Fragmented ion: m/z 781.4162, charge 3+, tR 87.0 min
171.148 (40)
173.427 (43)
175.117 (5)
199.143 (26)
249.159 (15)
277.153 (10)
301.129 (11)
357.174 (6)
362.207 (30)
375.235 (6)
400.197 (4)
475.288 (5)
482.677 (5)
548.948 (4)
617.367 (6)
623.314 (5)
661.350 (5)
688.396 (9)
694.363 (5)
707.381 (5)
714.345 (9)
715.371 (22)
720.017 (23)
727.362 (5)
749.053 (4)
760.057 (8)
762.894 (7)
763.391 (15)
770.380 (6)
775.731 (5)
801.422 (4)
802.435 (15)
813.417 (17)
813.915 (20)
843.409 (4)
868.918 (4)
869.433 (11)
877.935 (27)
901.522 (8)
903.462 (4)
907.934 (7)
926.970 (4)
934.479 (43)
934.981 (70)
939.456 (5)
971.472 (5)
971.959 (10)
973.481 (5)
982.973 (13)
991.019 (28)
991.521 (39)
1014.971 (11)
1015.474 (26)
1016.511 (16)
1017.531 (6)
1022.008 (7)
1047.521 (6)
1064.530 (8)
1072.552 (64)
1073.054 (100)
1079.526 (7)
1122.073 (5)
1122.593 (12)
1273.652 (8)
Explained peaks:
171.148: a2
175.117: y1
199.143: b2
362.207: b3
375.235: y3
475.288: b4
617.367: y5
688.396: y6
694.363: y12++
715.371: y18+++
762.894: y13++
775.731: precursor-NH3+++
802.435: y7
813.417: y14++
813.915: y14++ M+1
868.918: y15-H2O++
869.433: y15-NH3++
877.935: y15++
901.522: y8
934.479: y16++
934.981: y16++ M+1
991.019: y17++
991.521: y17++ M+1
1072.552: y18++
1073.054: y18++ M+1
1122.073: y19++
1273.652: y11
Match: VVYIIETHNEKDVNALETVR (confidence 0.99)
Molecular formula: C103H168N28O34
Calculated monoisotopic mass: 2341.2278 Da
Error: -0.4 ppm
Share of listed intensity explained: 64%
Backbone bonds with an ion: 15 of 19
Species: [Clostridium] asparagiforme

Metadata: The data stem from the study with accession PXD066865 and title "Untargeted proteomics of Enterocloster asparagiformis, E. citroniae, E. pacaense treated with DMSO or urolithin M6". Sample details: material: cell lysate; treatment: vehicle (DMSO); time: 4 h. Enzyme: trypsin. MS instrument: Orbitrap Fusion.